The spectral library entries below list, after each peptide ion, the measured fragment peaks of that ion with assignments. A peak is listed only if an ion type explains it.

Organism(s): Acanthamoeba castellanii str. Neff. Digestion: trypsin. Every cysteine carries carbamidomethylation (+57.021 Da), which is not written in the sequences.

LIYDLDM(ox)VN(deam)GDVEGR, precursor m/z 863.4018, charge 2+
136.076	48	Y immonium
175.119	31	y1
199.181	70	a2
227.176	61	b2
232.141	24	y2
279.098	18	internal-YD
361.187	6	y3
376.153	5	internal-LDM(ox)
392.180	13	internal-IYD
460.249	28	y4
505.269	24	b4
507.208	14	internal-YDLD
618.338	5	b5
632.300	54	y6
747.327	100	y7
750.315	6	y13^2
846.392	43	y8
929.439	19	y9-CH4SO
993.436	27	y9
1044.456	26	y10-CH4SO
1108.464	37	y10
1157.538	9	y11-CH4SO
1221.544	15	y11
1336.557	24	y12
1435.640	8	y13-CH4SO
1499.619	25	y13
How sure: 0.99